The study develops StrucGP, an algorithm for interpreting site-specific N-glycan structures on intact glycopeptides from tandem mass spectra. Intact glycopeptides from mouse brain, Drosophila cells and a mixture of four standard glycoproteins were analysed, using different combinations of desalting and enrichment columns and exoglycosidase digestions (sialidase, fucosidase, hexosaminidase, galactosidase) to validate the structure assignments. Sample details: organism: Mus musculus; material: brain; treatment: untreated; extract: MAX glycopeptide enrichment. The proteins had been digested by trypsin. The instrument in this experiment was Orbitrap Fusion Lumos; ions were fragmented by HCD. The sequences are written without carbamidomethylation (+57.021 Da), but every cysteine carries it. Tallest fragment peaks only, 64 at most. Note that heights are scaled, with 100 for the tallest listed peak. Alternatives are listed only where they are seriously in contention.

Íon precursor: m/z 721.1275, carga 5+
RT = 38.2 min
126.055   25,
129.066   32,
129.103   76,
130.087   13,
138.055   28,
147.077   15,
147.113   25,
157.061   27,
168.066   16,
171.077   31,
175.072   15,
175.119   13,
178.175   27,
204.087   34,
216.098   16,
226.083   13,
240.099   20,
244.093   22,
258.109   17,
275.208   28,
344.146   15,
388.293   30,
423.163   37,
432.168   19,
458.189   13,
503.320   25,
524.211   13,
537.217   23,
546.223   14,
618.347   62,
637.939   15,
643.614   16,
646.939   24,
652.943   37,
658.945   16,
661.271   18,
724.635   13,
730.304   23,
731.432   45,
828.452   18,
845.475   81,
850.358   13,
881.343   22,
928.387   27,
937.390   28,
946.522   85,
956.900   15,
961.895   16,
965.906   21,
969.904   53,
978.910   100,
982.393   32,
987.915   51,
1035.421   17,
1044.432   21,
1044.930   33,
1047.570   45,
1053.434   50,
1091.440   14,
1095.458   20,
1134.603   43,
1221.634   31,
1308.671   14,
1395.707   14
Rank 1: EQHQ(+0.98)HSDLDSNQTHSAGTMTSSSSTTNIDDLKK (prob. 90%)
Modified residues: deamidation on Q4
Elemental formula: C143H229N45O62S
Precursor error: +3.9 ppm
Bond coverage: 21 of 32
From protein: Cytoskeleton-associated protein 5 (Ckap5, A2AGT5)
Residues: 1990-2022
Protein's organism: Mus musculus
Precursor neutral mass: 3600.601 Da
Residues the ladder does not order: E1-Q2, H3-Q4, S6-D7, L8-D9, S10-G17
Marked peaks: 129.066 = int AG; 129.103 = y1-H2O; 130.087 = y1-NH3; 147.077 = int SS-CO; 147.113 = y1; 157.061 = int SS-H2O; 175.072 = int SS; 216.098 = int TN; 240.099 = b2-H2O; 258.109 = b2; 275.208 = y2; 344.146 = int DLD; 388.293 = y3; 423.163 = b7-H2O++; 432.168 = b7++; 458.189 = int NIDD; 503.320 = y4; 524.211 = b4; 537.217 = b9-H2O++; 546.223 = b9++; 618.347 = y5; 658.945 = b18+++; 661.271 = b5; 731.432 = y6; 828.452 = y7-NH3; 845.475 = y7; 928.387 = b17-H2O++; 937.390 = b17++; 946.522 = y8; 978.910 = b18-H2O++; 987.915 = b18++; 1044.432 = b19-H2O++; 1044.930 = b19-NH3++; 1047.570 = y9; 1053.434 = b19++; 1091.440 = b9; 1134.603 = y10; 1221.634 = y11; 1308.671 = y12; 1395.707 = y13